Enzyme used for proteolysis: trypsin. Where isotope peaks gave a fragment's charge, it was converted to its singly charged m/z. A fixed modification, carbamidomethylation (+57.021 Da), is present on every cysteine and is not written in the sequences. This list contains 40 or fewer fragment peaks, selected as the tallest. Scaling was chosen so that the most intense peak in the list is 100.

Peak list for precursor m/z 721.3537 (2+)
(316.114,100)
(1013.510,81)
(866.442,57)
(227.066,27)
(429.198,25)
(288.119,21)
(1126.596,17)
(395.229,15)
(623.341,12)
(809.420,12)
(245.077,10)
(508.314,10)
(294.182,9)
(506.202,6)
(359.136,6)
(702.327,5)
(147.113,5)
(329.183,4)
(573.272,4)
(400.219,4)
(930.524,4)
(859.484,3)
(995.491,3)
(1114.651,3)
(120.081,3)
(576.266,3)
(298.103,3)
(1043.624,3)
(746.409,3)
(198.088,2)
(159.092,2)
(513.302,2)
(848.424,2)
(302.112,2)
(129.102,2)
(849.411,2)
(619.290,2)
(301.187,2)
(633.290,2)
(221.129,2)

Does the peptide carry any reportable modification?
Yes. Modification list: acetylation on the N-terminus.

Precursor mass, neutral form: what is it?
Applying (m/z − 1.00728) × 2 yields 1440.693 Da.

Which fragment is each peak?
147.113,y1 +K
294.182,y2 +F
395.229,y3 +T
508.314,y4 +L
623.341,y5 +D
809.420,y6 +W
866.442,y7 +G
1013.510,y8 +F
1126.596,y9 +L
245.077,b2 +[Acetyl]-SD
316.114,b3 +A
429.198,b4 +L
576.266,b5 +F
633.290,b6 +G
129.102,y1-H2O
848.424,y7-H2O
849.411,y7-NH3
995.491,y8-H2O
227.066,b2-H2O
298.103,b3-H2O
288.119,a3
302.112,internal WD
359.136,internal GWD
506.202,internal FGWD
120.081,Imm-F
159.092,Imm-W

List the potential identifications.
[Acetyl]-SDALFGWDLTFK
How sure: 0.99
Not ruled out: nothing close